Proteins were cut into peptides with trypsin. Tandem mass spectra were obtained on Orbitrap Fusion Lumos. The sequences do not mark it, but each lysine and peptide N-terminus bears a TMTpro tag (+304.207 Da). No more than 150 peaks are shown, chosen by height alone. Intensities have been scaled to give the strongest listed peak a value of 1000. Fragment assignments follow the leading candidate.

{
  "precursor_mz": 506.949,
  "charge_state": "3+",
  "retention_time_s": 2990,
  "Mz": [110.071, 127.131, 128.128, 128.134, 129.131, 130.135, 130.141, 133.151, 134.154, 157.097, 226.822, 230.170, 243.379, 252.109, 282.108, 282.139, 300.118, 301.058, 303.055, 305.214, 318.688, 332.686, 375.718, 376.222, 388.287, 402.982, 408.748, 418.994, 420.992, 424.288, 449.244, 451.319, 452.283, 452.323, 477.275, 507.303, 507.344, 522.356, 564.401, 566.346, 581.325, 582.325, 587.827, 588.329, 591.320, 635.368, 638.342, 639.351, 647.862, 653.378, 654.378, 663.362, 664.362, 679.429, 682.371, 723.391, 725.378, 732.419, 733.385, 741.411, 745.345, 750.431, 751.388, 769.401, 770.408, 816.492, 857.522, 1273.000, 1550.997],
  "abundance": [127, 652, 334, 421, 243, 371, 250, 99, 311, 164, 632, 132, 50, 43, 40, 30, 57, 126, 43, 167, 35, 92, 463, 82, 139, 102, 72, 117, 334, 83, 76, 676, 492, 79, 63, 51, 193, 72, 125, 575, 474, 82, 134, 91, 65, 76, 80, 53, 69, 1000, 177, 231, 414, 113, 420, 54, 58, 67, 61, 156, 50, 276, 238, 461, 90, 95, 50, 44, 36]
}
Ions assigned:
451.319 → y1 +K
566.346 → y2 +D
653.378 → y3 +S
750.431 → y4 +P
375.718 → y4^2
452.283 → b1 +F
581.325 → b2 +E
682.371 → b3 +T
769.401 → b4 +S
635.368 → y3-H2O
732.419 → y4-H2O
664.362 → b3-H2O
751.388 → b4-H2O
424.288 → a1
741.411 → a4
282.108 → PSD-H2O internal
300.118 → PSD internal
305.214 → whole tag
127.131 → reporter ion
128.128 → reporter ion
128.134 → reporter ion
129.131 → reporter ion
130.135 → reporter ion
130.141 → reporter ion
133.151 → reporter ion
134.154 → reporter ion
376.222 → y4^2 M+1
452.323 → y1 M+1
582.325 → b2 M+1
654.378 → y3 M+1
770.408 → b4 M+1
Best candidate: FETSPSDK [0.99]
Elemental formula: C55[13C]14H109N11[15N]4O22
Theoretical neutral mass: 1517.8223 Da
Intensity explained: 69%
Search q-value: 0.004
Precursor neutral mass: 1517.825 Da